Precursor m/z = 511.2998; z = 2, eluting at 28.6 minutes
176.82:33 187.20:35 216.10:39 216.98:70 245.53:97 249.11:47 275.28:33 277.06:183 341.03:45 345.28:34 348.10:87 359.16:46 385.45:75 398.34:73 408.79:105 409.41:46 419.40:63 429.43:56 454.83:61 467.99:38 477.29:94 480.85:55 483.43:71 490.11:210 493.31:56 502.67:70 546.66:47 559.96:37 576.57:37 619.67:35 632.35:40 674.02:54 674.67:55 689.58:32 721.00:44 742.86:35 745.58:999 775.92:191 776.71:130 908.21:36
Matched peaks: y4 = 490.11, y4²⁺ = 245.53, y7 = 745.58, y8²⁺ = 454.83, b2 = 277.06, b3 = 348.10, a2 = 249.11
Call: IYAAIETLK [95%]
Theoretical neutral mass: 1020.5855 Da
Error: -0.5 ppm
Explained intensity: 47%
Bonds covered: 4 of 8
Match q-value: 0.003
Observed mass: 1020.585 Da
Order not shown by the fragments: A4-I5, E6-K9

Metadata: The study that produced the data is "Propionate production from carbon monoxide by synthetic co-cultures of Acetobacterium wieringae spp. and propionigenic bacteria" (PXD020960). Organisms in this study: Acetobacterium wieringae and Anaerotignum neopropionicum DSM 3847. The sample: strain: Acetobacterium wieringae strain JM + Anaerotignum neopropionicum DSM 3847; material: cell pellet; treatment: carbon monoxide with 20 mM acetate; medium: basal medium with 1 mM formate, 0.1 g/L yeast extract, 20 mM acetate, CO/N2/CO2 (50:30:20) headspace; time: day 15; extract: SDS lysate, in-gel trypsin digest; fraction: gel slice 2. The digest was prepared with trypsin. The instrument was LTQ Orbitrap, and the fragmentation method was CID. The fragment scans are low resolution (about ±0.5 m/z).